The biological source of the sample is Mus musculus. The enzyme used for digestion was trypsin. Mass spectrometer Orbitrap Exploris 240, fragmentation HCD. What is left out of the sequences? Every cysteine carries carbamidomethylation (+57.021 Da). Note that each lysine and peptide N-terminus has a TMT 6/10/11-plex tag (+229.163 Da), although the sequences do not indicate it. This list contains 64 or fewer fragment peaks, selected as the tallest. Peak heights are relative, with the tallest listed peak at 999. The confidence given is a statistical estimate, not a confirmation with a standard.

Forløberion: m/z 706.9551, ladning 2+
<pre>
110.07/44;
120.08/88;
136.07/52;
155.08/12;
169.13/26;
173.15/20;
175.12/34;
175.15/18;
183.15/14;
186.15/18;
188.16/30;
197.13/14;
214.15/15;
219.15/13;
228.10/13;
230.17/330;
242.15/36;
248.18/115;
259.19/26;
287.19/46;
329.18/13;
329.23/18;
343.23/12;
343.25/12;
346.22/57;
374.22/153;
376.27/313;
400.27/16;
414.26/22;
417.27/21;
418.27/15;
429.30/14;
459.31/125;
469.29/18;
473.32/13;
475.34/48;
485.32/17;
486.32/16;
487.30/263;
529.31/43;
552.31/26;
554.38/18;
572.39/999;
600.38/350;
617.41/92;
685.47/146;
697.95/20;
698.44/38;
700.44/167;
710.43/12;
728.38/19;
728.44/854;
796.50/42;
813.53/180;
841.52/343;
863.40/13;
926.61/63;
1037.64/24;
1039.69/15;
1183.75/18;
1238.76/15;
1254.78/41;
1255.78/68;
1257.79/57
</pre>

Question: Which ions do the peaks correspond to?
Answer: 376.27 y1+ +K, 475.34 y2+ +V, 572.39 y3+ +P, 685.47 y4+ +I, 813.53 y5+ +Q, 926.61 y6+ +L, 1039.69 y7+ +L, 287.19 b1+ +G, 374.22 b2+ +S, 487.30 b3+ +L, 600.38 b4+ +L, 728.44 b5+ +Q, 841.52 b6+ +I, 1037.64 b8+ +PV, 554.38 y3-H2O+, 796.50 y5-NH3+, 469.29 b3-H2O+, 710.43 b5-H2O+, 259.19 a1+, 346.22 a2+, 459.31 a3+, 700.44 a5+, 697.95 p-H2O++, 698.44 p-NH3++, 169.13 PV-CO internal, 197.13 PV internal, 214.15 LQ-CO internal, 242.15 LQ internal, 230.17 cleaved tag

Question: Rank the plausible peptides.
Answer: GSLLQIPVK
Estimated probability: 99%

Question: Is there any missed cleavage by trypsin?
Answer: No.

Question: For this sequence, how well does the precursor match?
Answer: The theoretical value, m/z 706.9657, yields a relative error of -15.0 ppm.

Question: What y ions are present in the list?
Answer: y1, y2, y3, y4, y5, y6 and y7.

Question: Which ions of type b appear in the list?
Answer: b1, b2, b3, b4, b5, b6 and b8.